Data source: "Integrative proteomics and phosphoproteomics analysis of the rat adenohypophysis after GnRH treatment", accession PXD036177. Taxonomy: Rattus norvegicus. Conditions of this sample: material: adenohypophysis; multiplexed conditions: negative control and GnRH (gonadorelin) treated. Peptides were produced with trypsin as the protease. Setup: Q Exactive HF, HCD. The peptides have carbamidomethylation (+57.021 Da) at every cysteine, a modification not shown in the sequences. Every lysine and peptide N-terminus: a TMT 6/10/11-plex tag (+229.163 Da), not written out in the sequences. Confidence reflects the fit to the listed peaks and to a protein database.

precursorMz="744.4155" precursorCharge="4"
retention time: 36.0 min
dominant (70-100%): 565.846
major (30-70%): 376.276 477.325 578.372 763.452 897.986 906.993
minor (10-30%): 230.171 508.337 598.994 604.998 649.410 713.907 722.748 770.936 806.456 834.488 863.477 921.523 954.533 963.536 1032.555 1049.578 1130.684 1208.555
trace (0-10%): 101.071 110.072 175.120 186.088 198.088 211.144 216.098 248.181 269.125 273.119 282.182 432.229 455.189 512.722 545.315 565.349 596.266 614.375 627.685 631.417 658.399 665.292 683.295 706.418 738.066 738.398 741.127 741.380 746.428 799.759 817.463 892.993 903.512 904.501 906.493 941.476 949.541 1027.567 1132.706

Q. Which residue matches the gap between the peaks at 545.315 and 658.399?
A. The gap amounts to 113.084; the matching residue is leucine or isoleucine (L/I) at residue mass 113.084.

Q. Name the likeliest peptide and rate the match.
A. SDILKDPPSEANSIQSANATTK
ID confidence: firm

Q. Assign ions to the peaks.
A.
  101.071 imm(Q)
  186.088 int. AN
  198.088 int. QS-H2O
  216.098 int. QS
  230.171 whole tag
  273.119 int. ANS
  376.276 y1
  432.229 b2
  477.325 y2
  508.337 b5²⁺
  545.315 b3
  565.846 b6²⁺
  578.372 y3
  596.266 int. PPSEAN
  614.375 b7²⁺
  649.410 y4
  658.399 b4
  706.418 b9²⁺
  746.428 y5-NH3
  763.452 y5
  770.936 b10²⁺
  806.456 b11²⁺
  817.463 y6-NH3
  834.488 y6
  863.477 b12²⁺
  897.986 b13-H2O²⁺
  903.512 y7-H2O
  904.501 y7-NH3
  906.993 b13²⁺
  921.523 y7
  954.533 b14-H2O²⁺
  963.536 b14²⁺
  1027.567 b15²⁺
  1032.555 y8-NH3
  1049.578 y8
  1130.684 b6

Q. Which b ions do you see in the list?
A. b2, b3, b4, b5, b6, b7, b9, b10, b11, b12, b13, b14 and b15.

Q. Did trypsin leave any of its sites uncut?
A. 1, C-terminal to K5.

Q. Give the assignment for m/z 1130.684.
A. Ion: b6. m/z: 1130.684. Corresponds to the first 6 residues (SDILKD), charge 1+.